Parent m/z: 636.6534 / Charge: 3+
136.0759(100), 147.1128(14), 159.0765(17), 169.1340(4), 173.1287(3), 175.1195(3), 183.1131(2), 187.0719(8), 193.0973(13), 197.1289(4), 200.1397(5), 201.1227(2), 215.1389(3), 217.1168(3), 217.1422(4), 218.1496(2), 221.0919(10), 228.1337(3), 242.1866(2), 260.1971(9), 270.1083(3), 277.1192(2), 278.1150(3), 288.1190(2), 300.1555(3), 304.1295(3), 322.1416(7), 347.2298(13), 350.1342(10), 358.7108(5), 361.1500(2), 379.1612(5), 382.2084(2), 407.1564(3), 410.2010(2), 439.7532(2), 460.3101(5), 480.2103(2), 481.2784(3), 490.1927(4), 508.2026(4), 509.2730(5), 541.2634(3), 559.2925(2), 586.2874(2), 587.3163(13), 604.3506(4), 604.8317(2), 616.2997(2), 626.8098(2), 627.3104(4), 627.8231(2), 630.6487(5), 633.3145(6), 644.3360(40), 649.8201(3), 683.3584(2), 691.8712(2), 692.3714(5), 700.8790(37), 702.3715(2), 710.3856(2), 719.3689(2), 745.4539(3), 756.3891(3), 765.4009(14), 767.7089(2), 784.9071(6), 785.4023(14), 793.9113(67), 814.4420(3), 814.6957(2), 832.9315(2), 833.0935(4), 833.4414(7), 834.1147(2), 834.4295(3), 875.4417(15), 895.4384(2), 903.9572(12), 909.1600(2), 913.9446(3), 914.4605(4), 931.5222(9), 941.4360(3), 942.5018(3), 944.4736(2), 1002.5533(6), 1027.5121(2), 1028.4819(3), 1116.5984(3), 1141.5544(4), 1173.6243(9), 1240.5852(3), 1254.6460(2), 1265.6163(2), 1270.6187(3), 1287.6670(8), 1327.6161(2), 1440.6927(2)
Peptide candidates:
1. TGYGEINGNAGEREISLK - 99%
Mods: none
Molecular formula: C80H130N24O30
Matched intensity: 77%
Bonds covered: 15 of 17
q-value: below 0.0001
From protein: FMR1-interacting protein NUFIP2 (Nufip2, Q5F2E7)
Taxon: Mus musculus
Precursor neutral mass: 1906.938 Da
Order taken from the database: G11-E12, R13-E14
Marked peaks: 147.1128 [y(1)]; 260.1971 [y(2)]; 347.2298 [y(3)]; 460.3101 [y(4)]; 745.4539 [y(6)]; 931.5222 [y(8)]; 1002.5533 [y(9)]; 1116.5984 [y(10)]; 1173.6243 [y(11)]; 587.3163 [y(11)^2]; 1287.6670 [y(12)]; 644.3360 [y(12)^2]; 700.8790 [y(13)^2]; 765.4009 [y(14)^2]; 793.9113 [y(15)^2]; 875.4417 [y(16)^2]; 903.9572 [y(17)^2]; 159.0765 [b(2)]; 322.1416 [b(3)]; 379.1612 [b(4)]; 508.2026 [b(5)]; 242.1866 [y(2)-18]; 691.8712 [y(13)-18^2]; 692.3714 [y(13)-17^2]; 756.3891 [y(14)-18^2]; 784.9071 [y(15)-18^2]; 785.4023 [y(15)-17^2]; 895.4384 [y(17)-17^2]; 304.1295 [b(3)-18]; 361.1500 [b(4)-18]; 490.1927 [b(5)-18]; 480.2103 [a(5)]; 630.6487 [precursor-18^3]; 173.1287 [IS-28 internal]; 183.1131 [IS-18 internal]; 187.0719 [GE internal]; 193.0973 [GY-28 internal]; 200.1397 [IN-28 internal]; 201.1227 [IS internal]; 221.0919 [GY internal]; 228.1337 [IN internal]; 278.1150 [GYG internal]; 300.1555 [GEI internal]; 350.1342 [YGE internal]; 407.1564 [GYGE internal]; 136.0759 [immonium Y]

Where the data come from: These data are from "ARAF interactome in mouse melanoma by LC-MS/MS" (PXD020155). The sample comes from Mus musculus. Sample details: strain: NRAS-mutated mouse melanoma cells; material: cultured melanoma cells; medium: HAM F-12 with 10% fetal bovine serum; extract: anti-ARAF immunoprecipitation, on-bead tryptic digest. The enzyme used for digestion was trypsin. For these measurements the instrument was Q Exactive HF-X and fragmentation was done by HCD.